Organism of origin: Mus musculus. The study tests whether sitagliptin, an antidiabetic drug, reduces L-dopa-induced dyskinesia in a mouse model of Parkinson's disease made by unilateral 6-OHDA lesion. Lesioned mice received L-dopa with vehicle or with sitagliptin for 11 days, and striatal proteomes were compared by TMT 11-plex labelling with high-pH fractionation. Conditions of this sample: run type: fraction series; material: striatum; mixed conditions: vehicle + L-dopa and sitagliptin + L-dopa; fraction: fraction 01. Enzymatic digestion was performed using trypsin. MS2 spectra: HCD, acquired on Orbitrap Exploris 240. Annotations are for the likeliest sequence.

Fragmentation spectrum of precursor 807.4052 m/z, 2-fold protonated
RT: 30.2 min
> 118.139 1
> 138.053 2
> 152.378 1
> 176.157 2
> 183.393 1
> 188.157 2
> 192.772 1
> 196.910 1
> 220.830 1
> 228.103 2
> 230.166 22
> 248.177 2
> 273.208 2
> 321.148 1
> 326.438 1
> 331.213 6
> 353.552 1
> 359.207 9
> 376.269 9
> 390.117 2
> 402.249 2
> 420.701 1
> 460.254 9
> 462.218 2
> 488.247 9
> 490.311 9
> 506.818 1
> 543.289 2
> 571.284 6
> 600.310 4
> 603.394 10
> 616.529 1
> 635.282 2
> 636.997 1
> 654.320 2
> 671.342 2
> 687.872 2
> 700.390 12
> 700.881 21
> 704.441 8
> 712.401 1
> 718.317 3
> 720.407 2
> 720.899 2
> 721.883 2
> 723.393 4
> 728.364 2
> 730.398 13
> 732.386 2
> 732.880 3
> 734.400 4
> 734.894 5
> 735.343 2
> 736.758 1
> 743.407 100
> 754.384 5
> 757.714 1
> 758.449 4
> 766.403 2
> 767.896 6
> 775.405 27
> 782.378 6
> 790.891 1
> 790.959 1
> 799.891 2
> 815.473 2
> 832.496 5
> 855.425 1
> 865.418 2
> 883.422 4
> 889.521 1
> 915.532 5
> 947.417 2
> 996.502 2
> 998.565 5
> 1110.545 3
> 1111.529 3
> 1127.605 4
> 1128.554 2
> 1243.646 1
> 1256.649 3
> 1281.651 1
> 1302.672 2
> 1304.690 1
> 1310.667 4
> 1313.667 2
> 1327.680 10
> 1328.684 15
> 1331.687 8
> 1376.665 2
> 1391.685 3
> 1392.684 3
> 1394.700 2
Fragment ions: 230.17 [cleaved tag], 331.21 [a1], 359.21 [b1], 376.27 [y1], 460.25 [a2], 488.25 [b2], 490.31 [y2], 571.28 [b3-CH4SO], 603.39 [y3], 635.28 [b3], 704.44 [y4], 718.32 [b4-CH4SO], 775.41 [prec-CH4SO 2+], 815.47 [y5-NH3], 832.50 [y5], 915.53 [y6-CH4SO], 947.42 [b6-CH4SO]
Best match: [TMT6plex]-EEM[Oxidation]M[Oxidation]QTLNK[TMT6plex], confident, 99%
Formula: C61[13C]8H118N14[15N]2O23S2
Error: -15.3 ppm
Share of listed intensity explained: 30%
Source protein: Disheveled-associated activator of morphogenesis 1 (Daam1, Q8BPM0)
Location: 481-489
Organism: Mus musculus
Order not fixed by the main ion series: none